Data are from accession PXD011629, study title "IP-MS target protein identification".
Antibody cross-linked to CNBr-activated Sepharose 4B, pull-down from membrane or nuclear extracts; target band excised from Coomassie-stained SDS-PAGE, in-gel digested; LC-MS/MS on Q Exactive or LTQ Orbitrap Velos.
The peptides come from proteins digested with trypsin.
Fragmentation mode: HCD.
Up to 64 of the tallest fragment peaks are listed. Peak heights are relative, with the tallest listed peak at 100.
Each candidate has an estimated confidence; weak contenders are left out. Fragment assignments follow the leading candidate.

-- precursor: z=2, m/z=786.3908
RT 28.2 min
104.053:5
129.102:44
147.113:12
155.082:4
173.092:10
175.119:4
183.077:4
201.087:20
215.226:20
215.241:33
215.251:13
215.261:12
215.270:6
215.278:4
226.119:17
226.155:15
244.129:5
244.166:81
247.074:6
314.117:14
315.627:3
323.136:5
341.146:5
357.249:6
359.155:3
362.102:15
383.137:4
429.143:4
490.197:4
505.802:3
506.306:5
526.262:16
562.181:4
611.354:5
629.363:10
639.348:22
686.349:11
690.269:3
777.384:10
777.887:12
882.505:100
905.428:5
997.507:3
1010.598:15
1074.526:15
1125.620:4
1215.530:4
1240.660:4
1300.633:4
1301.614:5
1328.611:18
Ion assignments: y1 147.113; y2 244.166; y3 357.249; y6 629.363; y9 882.505; y10 1010.598; y10^2+ 505.802; y11 1125.620; y12 1240.660; y13^2+ 686.349; b2 201.087; b5 562.181; b6 690.269; b12 1215.530; b13 1328.611; y1-H2O 129.102; y2-H2O 226.155; y6-H2O 611.354; b2-H2O 183.077; b3-H2O 314.117; b4-H2O 429.143; a2 173.092; prec-H2O^2+ 777.384; prec-NH3^2+ 777.887; int(PG) 155.082; int(DK) 244.129; int(MD) 247.074; int(DDK) 359.155; int(MDD) 362.102; int(MDDK) 490.197; int(PGVSGQ) 526.262; M immonium 104.053
Sequence: EAMDDKPGVSGQLPK, probability 99%
Modifications: none
Theoretical neutral mass: 1570.7661 Da
Intensity explained: 72%
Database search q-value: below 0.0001
Protein match: Zinc finger and BTB domain-containing protein 21 (ZBTB21, Q9ULJ3)
Protein positions: 250-264
Species: Homo sapiens
Precursor neutral mass: 1570.767 Da